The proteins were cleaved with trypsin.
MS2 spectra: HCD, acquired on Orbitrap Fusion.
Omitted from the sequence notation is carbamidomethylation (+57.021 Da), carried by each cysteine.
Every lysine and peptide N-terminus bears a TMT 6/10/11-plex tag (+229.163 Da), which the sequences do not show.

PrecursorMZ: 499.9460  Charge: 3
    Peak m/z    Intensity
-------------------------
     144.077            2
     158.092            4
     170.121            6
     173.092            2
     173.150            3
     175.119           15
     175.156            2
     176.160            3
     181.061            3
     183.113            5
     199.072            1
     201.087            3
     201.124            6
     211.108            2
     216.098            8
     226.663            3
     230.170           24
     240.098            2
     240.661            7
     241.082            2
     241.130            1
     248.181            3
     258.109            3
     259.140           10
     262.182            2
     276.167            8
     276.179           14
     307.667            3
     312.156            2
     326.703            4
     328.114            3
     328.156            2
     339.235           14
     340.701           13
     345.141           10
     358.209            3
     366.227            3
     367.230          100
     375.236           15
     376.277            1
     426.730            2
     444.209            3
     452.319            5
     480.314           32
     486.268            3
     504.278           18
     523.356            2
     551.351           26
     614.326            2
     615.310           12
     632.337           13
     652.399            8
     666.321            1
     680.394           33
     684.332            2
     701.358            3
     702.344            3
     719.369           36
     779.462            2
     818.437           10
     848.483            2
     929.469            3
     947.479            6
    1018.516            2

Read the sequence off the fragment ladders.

A neutral mass of 1496.816 Da follows from the precursor at m/z 499.9460 with charge 3+.

y series, read from the C-terminus, beginning at water plus a proton (19.018):
y1 175.119: +156.101 = R
y2 276.167: +101.048 = T
y3 375.236: +99.069 = V
y4 504.278: +129.042 = E
y5 632.337: +128.059 = Q
y6 719.369: +87.032 = S
y7 818.437: +99.068 = V
y8 947.479: +129.042 = E
y9 1018.516: +71.037 = A
Last y ion to MH+: 479.31 = a gap that could be H + L/I, after taking off the terminal +229.16

The b series is read from the N-terminus and starts from a proton (1.007):
b1 367.230: +366.223 = H with the terminal +229.16
b2 480.314: +113.084 = L/I
b3 551.351: +71.037 = A
b4 680.394: +129.043 = E
b5 779.462: +99.068 = V

Record: peptide HIAEVSQEVTR, matched; mass 1496.815 Da, calculated. The masses do not tell L from I, so that choice is not read from the ladders.

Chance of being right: 0.99
Fragment annotation: 158.092 -> y1-NH3; 173.092 -> int. AE-CO; 175.119 -> y1; 183.113 -> int. VT-H2O; 201.087 -> int. AE; 201.124 -> int. VT; 216.098 -> int. SQ; 230.170 -> tag ion; 240.098 -> int. QE-H2O; 240.661 -> b2++; 258.109 -> int. QE; 259.140 -> y2-NH3; 276.167 -> y2; 276.179 -> b3++; 307.667 -> y5-H2O++; 339.235 -> a1; 340.701 -> b4++; 345.141 -> int. SQE; 358.209 -> y3-NH3; 367.230 -> b1; 375.236 -> y3; 444.209 -> int. EVSQ; 452.319 -> a2; 480.314 -> b2; 486.268 -> y4-H2O; 504.278 -> y4; 523.356 -> a3; 551.351 -> b3; 614.326 -> y5-H2O; 615.310 -> y5-NH3; 632.337 -> y5; 652.399 -> a4; 680.394 -> b4; 701.358 -> y6-H2O; 702.344 -> y6-NH3; 719.369 -> y6; 779.462 -> b5; 818.437 -> y7; 848.483 -> b6-H2O; 929.469 -> y8-H2O; 947.479 -> y8; 1018.516 -> y9